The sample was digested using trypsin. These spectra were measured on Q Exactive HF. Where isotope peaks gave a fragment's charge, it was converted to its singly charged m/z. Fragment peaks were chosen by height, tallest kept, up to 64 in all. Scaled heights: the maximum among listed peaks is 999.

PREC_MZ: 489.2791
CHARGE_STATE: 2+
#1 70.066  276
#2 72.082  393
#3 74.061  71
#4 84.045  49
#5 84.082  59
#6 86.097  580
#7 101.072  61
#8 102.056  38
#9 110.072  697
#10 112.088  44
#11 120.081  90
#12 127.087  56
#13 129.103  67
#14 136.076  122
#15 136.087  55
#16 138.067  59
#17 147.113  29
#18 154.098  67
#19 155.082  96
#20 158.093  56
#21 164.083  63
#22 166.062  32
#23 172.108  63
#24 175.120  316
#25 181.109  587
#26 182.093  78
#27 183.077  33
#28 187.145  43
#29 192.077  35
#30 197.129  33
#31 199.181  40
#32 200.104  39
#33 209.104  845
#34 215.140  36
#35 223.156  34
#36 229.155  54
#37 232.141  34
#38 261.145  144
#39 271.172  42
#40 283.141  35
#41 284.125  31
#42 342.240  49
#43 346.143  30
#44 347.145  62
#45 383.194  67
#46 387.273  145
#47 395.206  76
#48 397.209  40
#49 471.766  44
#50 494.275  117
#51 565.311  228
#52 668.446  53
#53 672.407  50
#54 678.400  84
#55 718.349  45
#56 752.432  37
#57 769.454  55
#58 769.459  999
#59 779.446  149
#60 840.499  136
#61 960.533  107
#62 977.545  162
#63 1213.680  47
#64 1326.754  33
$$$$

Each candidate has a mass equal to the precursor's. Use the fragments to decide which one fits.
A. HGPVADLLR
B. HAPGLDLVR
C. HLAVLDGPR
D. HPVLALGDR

Candidate B, HAPGLDLVR.

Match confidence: 0.99
Peaks accounted for: 70.066 = imm P, 72.082 = imm V, 86.097 = imm L/I, 110.072 = imm H, 112.088 = imm R-NH3, 127.087 = internal PG-CO, 155.082 = internal PG, 158.093 = y1-NH3, 175.120 = y1, 181.109 = a2, 182.093 = b4(2+), 209.104 = b2, 383.194 = internal PGLD, 387.273 = y3, 672.407 = y6, 752.432 = y7-NH3, 769.459 = y7, 840.499 = y8